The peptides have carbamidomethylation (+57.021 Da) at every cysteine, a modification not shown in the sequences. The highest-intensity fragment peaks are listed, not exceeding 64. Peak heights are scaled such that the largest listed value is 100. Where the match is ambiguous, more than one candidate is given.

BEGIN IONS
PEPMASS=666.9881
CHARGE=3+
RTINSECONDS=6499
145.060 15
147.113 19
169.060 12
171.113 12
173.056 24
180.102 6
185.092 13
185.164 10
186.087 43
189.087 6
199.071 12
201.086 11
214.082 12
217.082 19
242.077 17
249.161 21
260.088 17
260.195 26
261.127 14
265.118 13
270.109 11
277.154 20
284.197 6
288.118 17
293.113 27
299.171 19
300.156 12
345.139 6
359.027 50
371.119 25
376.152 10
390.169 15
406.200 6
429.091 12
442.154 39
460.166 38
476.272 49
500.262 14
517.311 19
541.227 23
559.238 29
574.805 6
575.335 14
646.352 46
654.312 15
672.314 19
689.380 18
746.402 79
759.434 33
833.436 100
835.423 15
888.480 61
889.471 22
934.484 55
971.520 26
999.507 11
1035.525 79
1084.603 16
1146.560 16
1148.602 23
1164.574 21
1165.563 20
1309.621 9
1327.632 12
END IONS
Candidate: DGSEAVLYETTSGNVSEIK (very high)
Elemental formula: C84H135N21O35; Monoisotopic mass: 1997.9429 Da; Explained intensity: 64%; Cleavages seen: 15 of 18; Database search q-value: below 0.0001; Protein's organism: Bdellovibrio bacteriovorus; Precursor neutral mass: 1997.942 Da
Identified fragments: 147.113 [y1]; 260.195 [y2]; 476.272 [y4]; 575.335 [y5]; 689.380 [y6]; 746.402 [y7]; 833.436 [y8]; 934.484 [y9]; 1035.525 [y10]; 1164.574 [y11]; 1327.632 [y12]; 173.056 [b2]; 260.088 [b3]; 460.166 [b5]; 559.238 [b6]; 672.314 [b7]; 1146.560 [y11-18]; 1309.621 [y12-18]; 242.077 [b3-18]; 371.119 [b4-18]; 442.154 [b5-18]; 541.227 [b6-18]; 654.312 [b7-18]; 145.060 [a2]; 171.113 [int(AV)]; 189.087 [int(TS)]; 199.071 [int(SE-18)]; 201.086 [int(EA)]; 217.082 [int(SE)]; 249.161 [int(LY-28)]; 265.118 [int(YE-28)]; 270.109 [int(SEA-18)]; 277.154 [int(LY)]; 284.197 [int(AVL)]; 288.118 [int(SEA)]; 293.113 [int(YE)]; 300.156 [int(EAV)]; 345.139 [int(GSEA)]; 406.200 [int(LYE)]
Further peaks fit a co-eluting peptide: GQLM(ox)EIESALAR, 2+, precursor 667.34. Ions: 186.087 [b2]; 299.171 [b3]; 517.311 [y5]; 646.352 [y6]; 759.434 [y7]; 888.480 [y8]; 1148.602 [y10]

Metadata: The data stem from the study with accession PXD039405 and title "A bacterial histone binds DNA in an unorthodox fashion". Recorded for this sample: organism: Bdellovibrio bacteriovorus; material: cells; extract: whole cell extract; method: Q Exactive, HCD, 120 min gradient. Proteolysis: trypsin. MS2 fragmentation method: HCD.